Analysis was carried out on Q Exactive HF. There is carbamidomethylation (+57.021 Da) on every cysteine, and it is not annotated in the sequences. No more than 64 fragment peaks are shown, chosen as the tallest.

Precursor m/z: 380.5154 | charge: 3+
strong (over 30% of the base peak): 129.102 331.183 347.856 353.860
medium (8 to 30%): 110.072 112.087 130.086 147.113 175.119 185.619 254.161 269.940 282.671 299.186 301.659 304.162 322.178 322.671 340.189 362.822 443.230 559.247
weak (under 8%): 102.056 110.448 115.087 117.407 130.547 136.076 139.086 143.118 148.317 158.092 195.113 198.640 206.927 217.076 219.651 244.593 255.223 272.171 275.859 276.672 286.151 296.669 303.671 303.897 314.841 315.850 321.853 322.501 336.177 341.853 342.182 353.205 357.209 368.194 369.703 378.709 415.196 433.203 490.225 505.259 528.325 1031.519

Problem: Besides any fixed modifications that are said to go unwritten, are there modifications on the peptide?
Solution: Yes, the following: phosphorylation on S5.

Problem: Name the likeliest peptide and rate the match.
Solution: GRRLS(ph)GEER (0.99)

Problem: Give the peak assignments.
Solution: 102.056 -> imm(E), 112.087 -> imm(R-NH3), 158.092 -> y1-NH3, 175.119 -> y1, 185.619 -> b3++, 276.672 -> b5-H3PO4++, 286.151 -> y2-H2O, 304.162 -> y2, 347.856 -> precursor-H3PO4+++, 353.205 -> b3-NH3, 369.703 -> b7-H3PO4++, 415.196 -> y3-H2O, 433.203 -> y3, 490.225 -> y4, 559.247 -> y5-H3PO4